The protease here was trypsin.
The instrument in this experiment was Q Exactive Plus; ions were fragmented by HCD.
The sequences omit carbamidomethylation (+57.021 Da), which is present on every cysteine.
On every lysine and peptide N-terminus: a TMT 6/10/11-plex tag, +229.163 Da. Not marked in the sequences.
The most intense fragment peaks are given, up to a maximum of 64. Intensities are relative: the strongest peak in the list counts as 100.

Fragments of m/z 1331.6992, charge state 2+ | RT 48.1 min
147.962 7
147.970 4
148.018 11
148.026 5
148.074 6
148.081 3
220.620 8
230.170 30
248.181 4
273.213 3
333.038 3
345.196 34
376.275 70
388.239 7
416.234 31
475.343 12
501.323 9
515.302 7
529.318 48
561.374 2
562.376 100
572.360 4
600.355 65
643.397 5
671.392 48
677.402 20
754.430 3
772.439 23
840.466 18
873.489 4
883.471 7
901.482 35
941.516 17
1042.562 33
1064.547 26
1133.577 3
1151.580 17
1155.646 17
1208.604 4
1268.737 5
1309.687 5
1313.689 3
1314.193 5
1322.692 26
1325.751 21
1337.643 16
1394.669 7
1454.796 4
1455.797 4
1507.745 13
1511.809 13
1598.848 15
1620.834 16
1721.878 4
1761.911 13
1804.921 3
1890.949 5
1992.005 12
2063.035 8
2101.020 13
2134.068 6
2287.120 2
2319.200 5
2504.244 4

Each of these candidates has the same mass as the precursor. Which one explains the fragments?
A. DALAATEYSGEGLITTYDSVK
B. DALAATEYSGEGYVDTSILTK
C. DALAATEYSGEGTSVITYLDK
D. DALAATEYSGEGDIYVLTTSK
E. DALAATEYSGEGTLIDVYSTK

Choice A, DALAATEYSGEGLITTYDSVK.

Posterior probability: 99%
Peak identities: intact tag = 230.170, b1 = 345.196, y1 = 376.275, a2 = 388.239, b2 = 416.234, y2 = 475.343, a3 = 501.323, b3 = 529.318, y3 = 562.376, a4 = 572.360, b4 = 600.355, a5 = 643.397, b5 = 671.392, y4 = 677.402, b6-H2O = 754.430, b6 = 772.439, y5 = 840.466, a7 = 873.489, b7-H2O = 883.471, b7 = 901.482, y6 = 941.516, y7 = 1042.562, b8 = 1064.547, b9-H2O = 1133.577, b9 = 1151.580, y8 = 1155.646, b10 = 1208.604, y9 = 1268.737, parent-H2O^2 = 1322.692, y10 = 1325.751, b11 = 1337.643, b12 = 1394.669, y11 = 1454.796, y11+i = 1455.797, b13 = 1507.745, y12 = 1511.809, y13 = 1598.848, b14 = 1620.834, b15 = 1721.878, y14 = 1761.911, b16-H2O = 1804.921, y15 = 1890.949, y16 = 1992.005, y17 = 2063.035, b18 = 2101.020, y18 = 2134.068, b20 = 2287.120